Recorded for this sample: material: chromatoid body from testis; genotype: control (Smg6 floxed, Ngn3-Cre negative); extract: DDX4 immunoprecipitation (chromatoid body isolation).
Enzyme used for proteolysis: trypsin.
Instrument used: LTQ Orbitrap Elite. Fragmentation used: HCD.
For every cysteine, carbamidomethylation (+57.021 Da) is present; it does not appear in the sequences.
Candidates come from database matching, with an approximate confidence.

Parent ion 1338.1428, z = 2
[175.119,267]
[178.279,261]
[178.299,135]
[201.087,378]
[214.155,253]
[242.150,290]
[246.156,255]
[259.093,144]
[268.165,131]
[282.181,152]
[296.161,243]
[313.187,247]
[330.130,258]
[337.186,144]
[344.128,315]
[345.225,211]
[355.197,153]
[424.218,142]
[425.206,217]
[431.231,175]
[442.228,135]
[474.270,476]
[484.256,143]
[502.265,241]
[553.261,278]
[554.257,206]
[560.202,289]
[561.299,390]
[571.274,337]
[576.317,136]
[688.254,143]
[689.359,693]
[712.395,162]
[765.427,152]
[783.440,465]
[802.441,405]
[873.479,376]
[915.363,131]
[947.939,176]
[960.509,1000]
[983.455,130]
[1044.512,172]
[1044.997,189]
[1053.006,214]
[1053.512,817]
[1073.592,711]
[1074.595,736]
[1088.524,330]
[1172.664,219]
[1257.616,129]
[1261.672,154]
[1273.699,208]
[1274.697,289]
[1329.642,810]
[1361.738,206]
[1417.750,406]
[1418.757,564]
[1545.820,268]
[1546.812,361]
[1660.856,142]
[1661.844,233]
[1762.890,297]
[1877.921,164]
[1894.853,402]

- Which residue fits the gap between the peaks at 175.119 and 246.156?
  It works out to 71.037, which fits alanine (A) (residue mass 71.037).

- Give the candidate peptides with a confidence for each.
  1. QLAEEPMDTDQGSTVLSAIQSEVAR	99%

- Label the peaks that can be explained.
  175.119  y1
201.087  AE internal
214.155  a2
242.150  b2
246.156  y2
259.093  EE internal
296.161  b3-17
313.187  b3
330.130  AEE internal
344.128  PMD internal
345.225  y3
424.218  b4-18
425.206  b4-17
442.228  b4
474.270  y4
553.261  b5-18
560.202  PMDTD internal
561.299  y5
571.274  b5
689.359  y6
802.441  y7
873.479  y8
960.509  y9
1044.512  y20-17^2
1053.006  y20^2
1073.592  y10
1074.595  y10 iso1
1172.664  y11
1273.699  y12
1274.697  y12 iso1
1329.642  p-17^2
1417.750  y14
1418.757  y14 iso1
1545.820  y15
1546.812  y15 iso1
1660.856  y16

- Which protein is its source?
  Isoform 2 of Ubiquitin carboxyl-terminal hydrolase isozyme L5 (Uchl5, Q9WUP7-2), residues 241 to 265.

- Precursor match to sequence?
  Compared with the calculated m/z (1338.1451), the error amounts to -1.7 ppm.

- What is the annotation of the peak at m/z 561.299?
  The ion y5 gives the peak at m/z 561.299; it corresponds to the last 5 residues (SEVAR), charge 1+.

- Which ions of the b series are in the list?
  b2, b3, b4 and b5.